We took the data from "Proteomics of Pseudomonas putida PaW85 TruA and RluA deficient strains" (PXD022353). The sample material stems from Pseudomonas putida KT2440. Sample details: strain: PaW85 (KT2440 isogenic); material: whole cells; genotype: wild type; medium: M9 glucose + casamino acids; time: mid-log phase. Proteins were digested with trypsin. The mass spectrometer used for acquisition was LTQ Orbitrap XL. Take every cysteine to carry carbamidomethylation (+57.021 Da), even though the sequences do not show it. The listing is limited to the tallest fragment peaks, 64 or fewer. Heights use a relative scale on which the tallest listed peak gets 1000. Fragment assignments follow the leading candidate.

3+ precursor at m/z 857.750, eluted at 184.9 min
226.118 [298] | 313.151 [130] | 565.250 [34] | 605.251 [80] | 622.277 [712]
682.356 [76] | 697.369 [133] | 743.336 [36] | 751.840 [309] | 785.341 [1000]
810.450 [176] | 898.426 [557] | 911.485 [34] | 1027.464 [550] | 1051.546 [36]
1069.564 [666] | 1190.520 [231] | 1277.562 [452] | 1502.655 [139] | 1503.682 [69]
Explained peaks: 565.250 [y4]; 622.277 [y5]; 785.341 [y6]; 898.426 [y7]; 1027.464 [y8]; 1190.520 [y9]; 1277.562 [y10]; 1502.655 [y12]; 751.840 [y12++]; 697.369 [b6]; 810.450 [b7]; 911.485 [b8]; 1069.564 [b10]; 605.251 [y5-NH3]; 743.336 [y12-NH3++]; 1051.546 [b10-H2O]; 682.356 [b13-H2O++]; 226.118 [internal-PQ]; 313.151 [internal-PQS]
Best candidate: KPADWVITGTPQSYEIYGCMVR [very high, 99%]
Mods: only the fixed ones; Chemical formula: C115H175N29O34S2; Matched intensity: 99%; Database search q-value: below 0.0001; From protein: Glutamate / aspartate ABC transporter-periplasmic binding protein (gltI, Q88NY2); Position in protein: 218-239; Species: Pseudomonas putida; Measured neutral mass: 2570.228 Da; Order taken from the database: K1-V6, G9-T10, P11-Q12, C19-R22